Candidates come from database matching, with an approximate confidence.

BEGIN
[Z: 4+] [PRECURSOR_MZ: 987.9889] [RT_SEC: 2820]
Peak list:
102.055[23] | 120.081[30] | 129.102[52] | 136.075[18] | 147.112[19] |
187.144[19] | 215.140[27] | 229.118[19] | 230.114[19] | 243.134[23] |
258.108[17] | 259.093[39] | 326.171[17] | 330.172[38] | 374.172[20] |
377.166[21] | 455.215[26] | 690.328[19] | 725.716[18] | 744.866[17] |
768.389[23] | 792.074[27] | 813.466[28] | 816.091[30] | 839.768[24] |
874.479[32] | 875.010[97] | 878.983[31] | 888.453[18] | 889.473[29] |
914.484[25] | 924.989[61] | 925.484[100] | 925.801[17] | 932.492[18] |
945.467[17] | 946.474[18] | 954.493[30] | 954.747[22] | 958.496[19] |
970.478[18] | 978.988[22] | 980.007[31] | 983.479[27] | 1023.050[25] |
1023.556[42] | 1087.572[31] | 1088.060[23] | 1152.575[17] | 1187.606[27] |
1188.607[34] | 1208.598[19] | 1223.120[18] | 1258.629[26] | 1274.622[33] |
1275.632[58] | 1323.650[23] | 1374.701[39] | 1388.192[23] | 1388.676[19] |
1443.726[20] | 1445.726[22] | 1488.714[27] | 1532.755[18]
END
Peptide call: VEIFKSEVIEFGKAAEAPVEEAAAEEVVEEAAAETQE
P(correct): 90%
Mods: none; Precursor mass error: +5.4 ppm; Explained intensity: 39%; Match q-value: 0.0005; Source protein: Small ribosomal subunit protein eS1 (rps3ae, Q6LZG0); Measured neutral mass: 3947.926 Da; Stretches of unproven order: V1-E2, I3-V8, I9-E16, P18-V19, E25-V27, V28-E34, T35-E37
What each peak is: 377.166 [y3]; 229.118 [b2]; 932.492 [b8]; 889.473 [b16++]; 924.989 [b17++]; 1023.050 [b19++]; 1087.572 [b20++]; 768.389 [b21+++]; 1187.606 [b22++]; 792.074 [b22+++]; 1223.120 [b23++]; 1258.629 [b24++]; 958.496 [b27+++]; 258.108 [y2-H2O]; 259.093 [y2-NH3]; 914.484 [b8-H2O]; 983.479 [precursor-H2O++++]; 326.171 [int. PVE]; 455.215 [int. PVEE]; 102.055 [immonium E]; 120.081 [immonium F]; 925.484 [b17++ isotope]; 1023.556 [b19++ isotope]

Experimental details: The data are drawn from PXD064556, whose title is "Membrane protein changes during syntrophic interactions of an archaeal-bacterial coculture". Species listed for the study: Nitratidesulfovibrio vulgaris str. Hildenborough and Methanococcus maripaludis S2. The sample: treatment: monoculture; material: whole cells; medium: CCMA medium, anaerobic, 37 °C; time: stationary phase. enzyme=trypsin. The measurements used Orbitrap Exploris 480 as the mass spectrometer and HCD for fragmentation.